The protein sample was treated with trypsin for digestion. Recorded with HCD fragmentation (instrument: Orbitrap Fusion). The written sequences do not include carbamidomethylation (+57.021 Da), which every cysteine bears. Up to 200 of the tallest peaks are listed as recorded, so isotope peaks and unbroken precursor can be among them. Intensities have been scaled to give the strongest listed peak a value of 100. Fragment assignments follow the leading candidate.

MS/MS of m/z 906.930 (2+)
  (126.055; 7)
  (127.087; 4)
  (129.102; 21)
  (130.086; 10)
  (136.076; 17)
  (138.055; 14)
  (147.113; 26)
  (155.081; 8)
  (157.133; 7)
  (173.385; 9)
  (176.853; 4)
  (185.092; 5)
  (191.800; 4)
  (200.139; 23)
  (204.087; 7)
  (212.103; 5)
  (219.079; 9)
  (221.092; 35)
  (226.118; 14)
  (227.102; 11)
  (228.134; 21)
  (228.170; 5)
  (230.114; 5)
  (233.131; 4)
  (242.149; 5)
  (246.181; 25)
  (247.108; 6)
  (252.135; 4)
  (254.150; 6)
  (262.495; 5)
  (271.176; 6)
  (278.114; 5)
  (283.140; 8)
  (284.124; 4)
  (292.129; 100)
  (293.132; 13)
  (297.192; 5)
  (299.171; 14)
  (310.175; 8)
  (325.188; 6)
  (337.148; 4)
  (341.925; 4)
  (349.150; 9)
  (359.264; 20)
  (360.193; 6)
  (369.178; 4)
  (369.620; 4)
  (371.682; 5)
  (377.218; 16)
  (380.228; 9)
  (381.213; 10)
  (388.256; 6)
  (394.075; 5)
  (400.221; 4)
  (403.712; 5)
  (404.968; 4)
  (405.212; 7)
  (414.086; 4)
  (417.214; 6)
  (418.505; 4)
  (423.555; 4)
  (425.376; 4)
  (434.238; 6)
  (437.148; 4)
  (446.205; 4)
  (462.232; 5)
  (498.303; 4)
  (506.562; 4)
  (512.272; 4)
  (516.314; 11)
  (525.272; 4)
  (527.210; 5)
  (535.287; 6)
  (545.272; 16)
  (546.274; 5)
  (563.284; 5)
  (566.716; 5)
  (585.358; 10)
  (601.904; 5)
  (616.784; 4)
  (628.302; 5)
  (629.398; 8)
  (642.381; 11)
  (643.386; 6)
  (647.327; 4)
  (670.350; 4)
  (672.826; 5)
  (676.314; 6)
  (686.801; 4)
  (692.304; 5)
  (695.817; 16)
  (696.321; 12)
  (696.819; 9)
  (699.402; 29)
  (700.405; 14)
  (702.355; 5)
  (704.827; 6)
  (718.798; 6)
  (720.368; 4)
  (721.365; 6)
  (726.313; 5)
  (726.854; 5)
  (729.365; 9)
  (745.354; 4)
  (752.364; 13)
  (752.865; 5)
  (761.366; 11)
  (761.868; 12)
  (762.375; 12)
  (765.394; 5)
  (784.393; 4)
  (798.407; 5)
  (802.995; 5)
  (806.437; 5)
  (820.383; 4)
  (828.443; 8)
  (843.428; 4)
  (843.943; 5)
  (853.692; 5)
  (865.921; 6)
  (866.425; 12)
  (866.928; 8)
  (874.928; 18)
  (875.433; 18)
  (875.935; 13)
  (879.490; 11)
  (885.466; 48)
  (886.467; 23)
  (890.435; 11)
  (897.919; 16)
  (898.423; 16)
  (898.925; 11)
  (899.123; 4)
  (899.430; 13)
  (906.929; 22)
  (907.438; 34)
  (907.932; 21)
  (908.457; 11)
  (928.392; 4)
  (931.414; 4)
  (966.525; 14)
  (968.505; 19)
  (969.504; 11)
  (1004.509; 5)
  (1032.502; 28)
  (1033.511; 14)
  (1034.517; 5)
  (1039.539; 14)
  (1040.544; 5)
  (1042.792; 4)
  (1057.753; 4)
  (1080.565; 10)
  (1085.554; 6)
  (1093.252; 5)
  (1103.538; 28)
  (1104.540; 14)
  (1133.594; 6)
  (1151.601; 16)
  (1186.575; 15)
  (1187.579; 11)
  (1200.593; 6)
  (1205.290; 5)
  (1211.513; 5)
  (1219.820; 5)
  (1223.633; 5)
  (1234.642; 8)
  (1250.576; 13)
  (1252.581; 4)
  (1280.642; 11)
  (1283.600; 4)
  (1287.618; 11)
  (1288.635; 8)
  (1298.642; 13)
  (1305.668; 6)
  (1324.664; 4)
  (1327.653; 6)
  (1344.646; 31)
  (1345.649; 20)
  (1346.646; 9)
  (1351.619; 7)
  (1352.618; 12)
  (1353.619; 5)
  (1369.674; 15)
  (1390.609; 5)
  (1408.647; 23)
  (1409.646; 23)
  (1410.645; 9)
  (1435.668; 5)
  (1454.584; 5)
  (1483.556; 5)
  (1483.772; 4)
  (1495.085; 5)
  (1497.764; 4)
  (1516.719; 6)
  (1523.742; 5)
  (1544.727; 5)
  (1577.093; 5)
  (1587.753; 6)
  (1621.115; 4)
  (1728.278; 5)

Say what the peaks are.
127.09 internal GP-28 | 129.10 y1-18 | 130.09 y1-17 | 136.08 Imm-Y | 147.11 y1 | 155.08 internal GP | 212.10 internal GGP | 219.08 internal M[+15.9949]A | 221.09 b2 | 227.10 internal PE | 228.17 y2-18 | 242.15 internal GAL | 246.18 y2 | 284.12 internal GPE | 292.13 b3 | 293.13 b3 isotope | 299.17 internal GALG | 359.26 y3 | 377.22 a4 | 405.21 b4 | 434.24 a5 | 462.23 b5 | 535.29 a6 | 545.27 b6-18 | 546.27 b6-18 isotope | 563.28 b6 | 585.36 y5 | 616.78 y12-18^2+ | 642.38 y6 | 643.39 y6 isotope | 672.83 y14-64^2+ | 676.31 y13^2+ | 692.30 b7-18 | 695.82 y14-18^2+ | 696.32 y14-18^2+ isotope | 696.82 y14-18^2+ 2nd isotope | 699.40 y7 | 700.41 y7 isotope | 704.83 y14^2+ | 729.37 y15-64^2+ | 752.36 y15-18^2+ | 752.87 y15-18^2+ isotope | 761.37 y15^2+ | 761.87 y15^2+ isotope | 762.38 y15^2+ 2nd isotope | 828.44 y8 | 874.93 prec-64^2+ | 875.43 prec-64^2+ isotope | 875.94 prec-64^2+ 2nd isotope | 885.47 y9 | 886.47 y9 isotope | 897.92 prec-18^2+ | 898.42 prec-18^2+ isotope | 898.93 prec-18^2+ 2nd isotope | 899.43 prec-18^2+ 3rd isotope | 906.93 prec^2+ | 907.44 prec^2+ isotope | 907.93 prec^2+ 2nd isotope | 928.39 b9 | 968.51 y10-64 | 969.50 y10-64 isotope | 1032.50 y10 | 1033.51 y10 isotope | 1034.52 y10 2nd isotope | 1039.54 y11-64 | 1040.54 y11-64 isotope | 1103.54 y11 | 1104.54 y11 isotope | 1186.58 y12-64 | 1187.58 y12-64 isotope | 1250.58 y12 | 1287.62 y13-64 | 1344.65 y14-64 | 1345.65 y14-64 isotope | 1346.65 y14-64 2nd isotope | 1351.62 y13 | 1408.65 y14 | 1409.65 y14 isotope | 1410.65 y14 2nd isotope | 1454.58 b15

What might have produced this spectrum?
1. YGALGTM[+15.9949]AM[+15.9949]GEGGPELVK, high

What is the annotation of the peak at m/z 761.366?
At m/z 761.366 the ion is y15^2+, which denotes the last 15 residues (LGTMAMGEGGPELVK), charge 2+.

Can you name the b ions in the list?
b2, b3, b4, b5, b6, b9 and b15.

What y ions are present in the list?
y1, y2, y3, y5, y6, y7, y8, y9, y10, y11, y12, y13, y14 and y15.

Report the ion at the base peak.
The ion at m/z 292.129 is b3, corresponding to the first 3 residues (YGA), charge 1+.